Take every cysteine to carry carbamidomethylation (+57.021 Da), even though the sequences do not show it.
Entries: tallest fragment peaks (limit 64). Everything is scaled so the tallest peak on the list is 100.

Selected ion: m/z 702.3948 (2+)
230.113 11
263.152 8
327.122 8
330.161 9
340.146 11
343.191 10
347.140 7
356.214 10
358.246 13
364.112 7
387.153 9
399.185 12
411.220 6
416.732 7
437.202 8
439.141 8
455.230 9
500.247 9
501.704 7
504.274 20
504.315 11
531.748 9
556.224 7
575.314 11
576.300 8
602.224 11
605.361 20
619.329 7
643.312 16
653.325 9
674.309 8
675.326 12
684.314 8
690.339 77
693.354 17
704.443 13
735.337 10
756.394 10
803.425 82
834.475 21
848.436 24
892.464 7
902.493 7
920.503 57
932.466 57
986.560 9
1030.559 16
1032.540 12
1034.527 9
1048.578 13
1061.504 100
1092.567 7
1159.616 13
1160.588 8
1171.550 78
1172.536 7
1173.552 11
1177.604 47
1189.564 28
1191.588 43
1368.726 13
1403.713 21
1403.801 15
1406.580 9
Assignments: 504.315 y4, 605.361 y5, 920.503 y8, 1048.578 y9, 1177.604 y10, 356.214 b3, 902.493 y8-H2O, 1030.559 y9-H2O, 1160.588 y10-NH3
Putative peptide: ILEQSEVTFPLK
Confidence in the match: confident
Next best: -
Molecular formula: C65H106N14O20 | Calculated mass: 1402.7708 Da | Error: +3.0 ppm | Cleavages seen: 5 of 11 | Measured neutral mass: 1402.775 Da | Order not fixed by the main ion series: S5-V7, F9-K12

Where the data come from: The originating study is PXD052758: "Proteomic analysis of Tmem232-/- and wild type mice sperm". Sampled organism(s): Mus musculus. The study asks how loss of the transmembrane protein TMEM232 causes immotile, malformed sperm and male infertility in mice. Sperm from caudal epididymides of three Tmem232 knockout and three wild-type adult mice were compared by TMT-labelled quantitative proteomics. Sample conditions: material: sperm from caudal epididymis; time: 8 weeks old; multiplexed genotypes: Tmem232 knockout and wild type. Peptides were produced with trypsin as the protease. MS instrument: timsTOF Pro. The peak lists were processed by MaxQuant, which moves fragments of known charge to their 1+ m/z.